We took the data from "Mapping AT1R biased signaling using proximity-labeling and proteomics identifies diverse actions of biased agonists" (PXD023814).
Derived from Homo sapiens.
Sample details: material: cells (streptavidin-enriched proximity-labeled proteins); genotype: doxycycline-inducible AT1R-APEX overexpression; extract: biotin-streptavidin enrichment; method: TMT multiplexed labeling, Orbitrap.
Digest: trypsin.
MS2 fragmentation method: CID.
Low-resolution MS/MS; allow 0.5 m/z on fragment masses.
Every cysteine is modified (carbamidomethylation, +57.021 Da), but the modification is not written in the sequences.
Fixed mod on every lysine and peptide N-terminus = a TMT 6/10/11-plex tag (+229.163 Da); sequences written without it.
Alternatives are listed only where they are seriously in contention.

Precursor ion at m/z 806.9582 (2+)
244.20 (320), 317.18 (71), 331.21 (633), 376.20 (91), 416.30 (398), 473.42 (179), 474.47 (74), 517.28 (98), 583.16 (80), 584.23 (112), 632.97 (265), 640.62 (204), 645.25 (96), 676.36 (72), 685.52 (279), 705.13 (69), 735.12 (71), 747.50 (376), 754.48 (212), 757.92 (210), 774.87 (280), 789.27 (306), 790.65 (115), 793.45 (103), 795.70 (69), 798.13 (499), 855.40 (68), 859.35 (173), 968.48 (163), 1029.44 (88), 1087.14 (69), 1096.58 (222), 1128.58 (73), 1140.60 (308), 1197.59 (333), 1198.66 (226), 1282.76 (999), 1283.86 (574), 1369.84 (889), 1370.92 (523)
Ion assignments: y(2) 244.20, y(3) 331.21, y(5) 517.28, y(6) 645.25, y(8) 859.35, y(10) 1029.44, y(12) 1197.59, b(1) 317.18, b(2) 416.30, b(4) 584.23, b(6) 754.48, b(7) 855.40, b(8) 968.48, b(9) 1096.58, b(11) 1282.76, b(12) 1369.84, precursor-H2O(2+) 798.13, y(12)+i 1198.66, b(11)+i 1283.86, b(12)+i 1370.92
First choice: SVPAGLTLQSVSPQ 0.99
Molecular formula: C68[13C]4H122N17[15N]O23; Bond coverage: 9 of 13; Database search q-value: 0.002; From protein: Pleckstrin homology domain-containing family A member 5 (PLEKHA5, Q9HAU0); Position in protein: 596-609; Species: Homo sapiens; Observed mass: 1611.902 Da; Peptide ends: one end was not made by the enzyme